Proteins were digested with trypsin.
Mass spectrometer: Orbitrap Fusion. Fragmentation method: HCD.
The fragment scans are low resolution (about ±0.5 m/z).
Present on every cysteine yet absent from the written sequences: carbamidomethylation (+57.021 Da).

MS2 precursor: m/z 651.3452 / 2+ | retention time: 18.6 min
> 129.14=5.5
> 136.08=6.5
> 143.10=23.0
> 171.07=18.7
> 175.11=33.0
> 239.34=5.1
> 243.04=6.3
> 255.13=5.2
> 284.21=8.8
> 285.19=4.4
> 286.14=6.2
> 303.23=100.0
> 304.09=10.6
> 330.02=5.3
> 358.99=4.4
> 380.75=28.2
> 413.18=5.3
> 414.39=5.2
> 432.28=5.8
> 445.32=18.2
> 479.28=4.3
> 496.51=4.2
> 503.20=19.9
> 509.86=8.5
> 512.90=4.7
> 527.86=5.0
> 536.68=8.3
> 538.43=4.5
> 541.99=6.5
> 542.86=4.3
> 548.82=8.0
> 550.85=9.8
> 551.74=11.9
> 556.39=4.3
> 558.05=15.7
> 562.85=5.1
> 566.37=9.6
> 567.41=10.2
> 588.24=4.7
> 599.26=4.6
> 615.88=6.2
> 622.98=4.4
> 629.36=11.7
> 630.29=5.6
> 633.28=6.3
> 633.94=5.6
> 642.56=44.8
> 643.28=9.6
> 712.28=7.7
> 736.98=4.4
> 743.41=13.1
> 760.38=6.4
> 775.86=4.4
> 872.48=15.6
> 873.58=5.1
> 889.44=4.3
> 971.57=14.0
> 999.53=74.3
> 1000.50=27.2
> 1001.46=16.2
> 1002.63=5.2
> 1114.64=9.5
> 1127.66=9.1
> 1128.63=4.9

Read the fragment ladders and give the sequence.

The precursor m/z of 651.3452 at charge 2+ translates to a neutral mass of 1300.676 Da.

y ions in order from the C-terminus, measured from water plus a proton (19.018):
y1 175.11: +156.09 = R
y2 303.23: +128.12 = K/Q
y3 432.28: +129.05 = E
y4 503.20: +70.92 = A
y6 760.38: +257.18 = a gap that could be A + W, or C(+57.02) + P, or E + K/Q, or R + T
y7 889.44: +129.06 = E
Between the last y ion and the whole peptide (MH+): 412.24 = a gap (residues unknown)

b ions in order from the N-terminus, measured from a proton (1.007):
b2 171.07: +170.06 = a gap that could be A + V, or G + L/I
b3 284.21: +113.14 = L/I
b4 413.18: +128.97 = E
b6 643.28: +230.10 = a gap that could be D + D, or E + T, or M + V
b? 999.53: +356.25 = a gap (residues unknown)
b? 1127.66: +128.13 = K/Q
Going from the last b ion to the whole peptide (MH+ minus water): 156.01 = R

Joining the ladders at b 643.28 and y 760.38: 100.97 = T
Joining the ladders at b 643.28 and y 503.20: 156.21 = R

That gives [gap 170.06]LEETRAE(K/Q)R; these steps do not settle the rest. Read L as L or I.

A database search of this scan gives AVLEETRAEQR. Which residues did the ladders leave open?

The gap of 170.06 is AV, calculated 170.106.
The peptide's calculated mass is 1300.674 Da.

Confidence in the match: 0.99
Labelled peaks: 143.10 -> a2; 171.07 -> b2; 175.11 -> y1; 284.21 -> b3; 286.14 -> y2-NH3; 303.23 -> y2; 380.75 -> y6^2; 413.18 -> b4; 432.28 -> y3; 445.32 -> y7^2; 503.20 -> y4; 509.86 -> y8^2; 566.37 -> y9^2; 615.88 -> y10^2; 642.56 -> precursor-H2O^2; 643.28 -> b6; 743.41 -> y6-NH3; 760.38 -> y6; 872.48 -> y7-NH3; 873.58 -> y7-NH3 13C; 889.44 -> y7; 999.53 -> b9; 1114.64 -> y9-NH3; 1127.66 -> b10; 1128.63 -> b10 13C